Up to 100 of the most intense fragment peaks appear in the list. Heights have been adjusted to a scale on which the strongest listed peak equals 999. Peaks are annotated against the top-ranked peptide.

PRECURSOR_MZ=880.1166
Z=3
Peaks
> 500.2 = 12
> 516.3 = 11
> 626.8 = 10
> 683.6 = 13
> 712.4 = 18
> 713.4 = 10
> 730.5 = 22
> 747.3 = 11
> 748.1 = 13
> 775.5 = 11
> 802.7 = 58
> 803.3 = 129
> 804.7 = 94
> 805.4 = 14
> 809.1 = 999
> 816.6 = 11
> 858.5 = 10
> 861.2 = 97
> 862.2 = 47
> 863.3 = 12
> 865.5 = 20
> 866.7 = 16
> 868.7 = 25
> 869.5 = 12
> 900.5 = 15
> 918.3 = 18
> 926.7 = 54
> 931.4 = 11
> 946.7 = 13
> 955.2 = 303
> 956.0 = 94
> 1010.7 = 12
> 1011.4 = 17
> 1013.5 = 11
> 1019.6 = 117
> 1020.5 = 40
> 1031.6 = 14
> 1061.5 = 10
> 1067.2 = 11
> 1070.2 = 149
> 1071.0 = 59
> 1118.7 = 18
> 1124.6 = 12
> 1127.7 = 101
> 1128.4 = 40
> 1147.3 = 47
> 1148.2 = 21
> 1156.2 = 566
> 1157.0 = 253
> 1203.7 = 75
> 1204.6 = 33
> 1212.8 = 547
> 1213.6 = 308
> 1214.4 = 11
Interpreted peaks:
804.7,y13 2+
861.2,y14 2+ +L
926.7,y15 2+ +M
955.2,y16 2+ +G
1019.6,y17 2+ +E
1070.2,y18 2+ +T
1127.7,y19 2+ +D
1156.2,y20 2+ +G
1212.8,y21 2+ +I
809.1,y21 3+
730.5,b7
1147.3,y20-H2O 2+
1203.7,y21-H2O 2+
1128.4,b11-NH3
Proposed peptide: TIIGDTEGMLNQLQLHVEQEEIK (99%)
PTMs: none; Calculated mass: 2637.3320 Da; Precursor mass error: -1.5 ppm; Bond coverage: 9 of 22; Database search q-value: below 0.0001; Protein: Ribosome-binding protein 1 (BEMITA_LOCUS13219, A0A9P0F936); Residues whose order the peaks leave open: T1-I2, N11-K23

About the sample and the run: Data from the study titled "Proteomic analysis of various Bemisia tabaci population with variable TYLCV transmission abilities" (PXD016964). Sampled organism(s): Bemisia tabaci. Conditions of this sample: material: whole adult insects; medium: cotton seedlings. The proteins had been digested by trypsin. Spectra from LTQ Orbitrap Velos. Fragment masses are of low resolution, good to about 0.5 m/z.